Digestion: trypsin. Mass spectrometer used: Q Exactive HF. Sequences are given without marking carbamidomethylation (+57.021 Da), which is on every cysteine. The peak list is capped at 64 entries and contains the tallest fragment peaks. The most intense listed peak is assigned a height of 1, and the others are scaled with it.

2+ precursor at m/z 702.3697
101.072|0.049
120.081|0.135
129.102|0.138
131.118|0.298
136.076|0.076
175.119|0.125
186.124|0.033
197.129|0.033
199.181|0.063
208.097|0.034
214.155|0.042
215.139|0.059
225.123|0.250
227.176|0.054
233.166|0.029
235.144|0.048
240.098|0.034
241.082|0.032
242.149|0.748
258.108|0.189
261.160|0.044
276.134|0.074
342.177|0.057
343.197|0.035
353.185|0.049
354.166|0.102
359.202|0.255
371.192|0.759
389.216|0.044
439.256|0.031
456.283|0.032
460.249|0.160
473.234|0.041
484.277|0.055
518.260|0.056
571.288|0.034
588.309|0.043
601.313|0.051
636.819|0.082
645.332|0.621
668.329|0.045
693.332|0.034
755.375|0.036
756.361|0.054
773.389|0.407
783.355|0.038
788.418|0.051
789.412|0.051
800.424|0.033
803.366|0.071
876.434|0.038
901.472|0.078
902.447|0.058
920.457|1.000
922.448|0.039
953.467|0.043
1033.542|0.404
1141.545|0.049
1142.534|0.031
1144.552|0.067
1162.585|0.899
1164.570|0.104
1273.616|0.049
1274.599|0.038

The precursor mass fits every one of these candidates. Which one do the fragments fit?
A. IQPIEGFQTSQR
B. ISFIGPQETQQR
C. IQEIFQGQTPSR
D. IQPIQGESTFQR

It's C: IQEIFQGQTPSR.

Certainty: 99%
Explained peaks: 101.072 (imm. Q) | 120.081 (imm. F) | 175.119 (y1) | 214.155 (a2) | 225.123 (b2-NH3) | 233.166 (int. IF-CO) | 240.098 (int. QE-H2O) | 242.149 (b2) | 258.108 (int. QE) | 261.160 (int. IF) | 276.134 (int. FQ) | 342.177 (y3-NH3) | 343.197 (a3) | 353.185 (b3-H2O) | 354.166 (b3-NH3) | 359.202 (y3) | 371.192 (b3) | 389.216 (int. IFQ) | 456.283 (a4) | 460.249 (y4) | 484.277 (b4) | 518.260 (int. QEIF) | 571.288 (y5-NH3) | 588.309 (y5) | 636.819 (y11-H2O(2+)) | 645.332 (y6) | 755.375 (y7-H2O) | 756.361 (y7-NH3) | 773.389 (y7) | 902.447 (y8-H2O) | 920.457 (y8) | 1033.542 (y9) | 1162.585 (y10) | 1273.616 (y11-NH3)